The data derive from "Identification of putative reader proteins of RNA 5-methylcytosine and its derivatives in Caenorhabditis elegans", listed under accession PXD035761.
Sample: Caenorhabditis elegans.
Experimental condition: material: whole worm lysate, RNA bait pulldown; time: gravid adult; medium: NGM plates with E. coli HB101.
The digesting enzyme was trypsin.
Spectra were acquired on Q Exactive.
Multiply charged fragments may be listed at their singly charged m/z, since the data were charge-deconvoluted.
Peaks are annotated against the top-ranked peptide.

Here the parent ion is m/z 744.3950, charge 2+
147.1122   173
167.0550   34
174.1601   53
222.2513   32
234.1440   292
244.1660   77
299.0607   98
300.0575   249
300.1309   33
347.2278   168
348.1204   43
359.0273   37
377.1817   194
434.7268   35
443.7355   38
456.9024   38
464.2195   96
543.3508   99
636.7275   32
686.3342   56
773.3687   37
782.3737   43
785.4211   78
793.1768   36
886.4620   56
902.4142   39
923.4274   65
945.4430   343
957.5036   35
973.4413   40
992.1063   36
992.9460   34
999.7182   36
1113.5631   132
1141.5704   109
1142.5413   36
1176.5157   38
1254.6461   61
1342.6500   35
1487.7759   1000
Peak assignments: {"y1 +K": 147.1122, "y2 +S": 234.1440, "y3 +L": 347.2278, "y5 +PV": 543.3508, "b2 +[+27.9949]-DR": 300.1309, "b7": 782.3737, "b8 +Y": 945.4430, "b10 +PV": 1141.5704, "b11 +L": 1254.6461, "b8-H2O++": 464.2195, "a10": 1113.5631, "parent": 1487.7759}
Best candidate: [+27.9949]-DRLPANSYPVLSK
Est. probability: 70%
Competing matches: DRLPANS[+27.9949]YPVLSK - 5%
The site of the modification is ambiguous.